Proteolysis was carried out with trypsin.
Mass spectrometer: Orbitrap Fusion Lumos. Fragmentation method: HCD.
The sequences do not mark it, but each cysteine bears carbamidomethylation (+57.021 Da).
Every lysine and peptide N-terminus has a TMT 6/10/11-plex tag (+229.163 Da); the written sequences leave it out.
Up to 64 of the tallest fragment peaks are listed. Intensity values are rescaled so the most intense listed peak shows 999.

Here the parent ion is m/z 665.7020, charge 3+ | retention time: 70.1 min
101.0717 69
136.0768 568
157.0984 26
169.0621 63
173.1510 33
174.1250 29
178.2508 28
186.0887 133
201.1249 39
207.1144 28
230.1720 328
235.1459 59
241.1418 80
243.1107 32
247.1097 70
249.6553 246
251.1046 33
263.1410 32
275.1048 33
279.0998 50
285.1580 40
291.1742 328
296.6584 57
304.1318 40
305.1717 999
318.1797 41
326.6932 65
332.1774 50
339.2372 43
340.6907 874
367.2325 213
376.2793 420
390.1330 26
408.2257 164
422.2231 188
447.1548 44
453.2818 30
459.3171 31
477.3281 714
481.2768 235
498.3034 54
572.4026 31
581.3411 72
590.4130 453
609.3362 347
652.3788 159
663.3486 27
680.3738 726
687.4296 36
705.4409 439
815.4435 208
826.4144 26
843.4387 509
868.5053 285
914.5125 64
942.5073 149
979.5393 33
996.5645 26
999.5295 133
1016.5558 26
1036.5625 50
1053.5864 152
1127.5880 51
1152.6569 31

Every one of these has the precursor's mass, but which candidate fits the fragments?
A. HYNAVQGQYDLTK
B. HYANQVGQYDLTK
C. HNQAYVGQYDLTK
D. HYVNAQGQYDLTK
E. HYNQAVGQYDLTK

Answer: C
Matched b and y fragment ions: 11 for A, 14 for B, 20 for C, 11 for D and 14 for E.

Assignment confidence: 0.99
Peak labels: Imm-Q at 101.0717, Imm-Y at 136.0768, int(VG) at 157.0984, int(GQ) at 186.0887, cleaved tag at 230.1720, int(YV-CO) at 235.1459, b2 2+ at 241.1418, int(NQ) at 243.1107, int(YD-CO) at 251.1046, int(YV) at 263.1410, int(YD) at 279.0998, int(VGQ) at 285.1580, b3-NH3 2+ at 296.6584, b3 2+ at 305.1717, b4-NH3 2+ at 332.1774, a1 at 339.2372, b4 2+ at 340.6907, b1 at 367.2325, y1 at 376.2793, b5 2+ at 422.2231, a2 at 453.2818, y2-H2O at 459.3171, y2 at 477.3281, b2 at 481.2768, y3-H2O at 572.4026, a3 at 581.3411, y3 at 590.4130, b3 at 609.3362, a4 at 652.3788, b4-NH3 at 663.3486, b4 at 680.3738, y4-H2O at 687.4296, y4 at 705.4409, a5 at 815.4435, b5-NH3 at 826.4144, b5 at 843.4387, y5 at 868.5053, a6 at 914.5125, b6 at 942.5073, y6-NH3 at 979.5393, y6 at 996.5645, b7 at 999.5295, y7-NH3 at 1036.5625, y7 at 1053.5864, b8 at 1127.5880, y8 at 1152.6569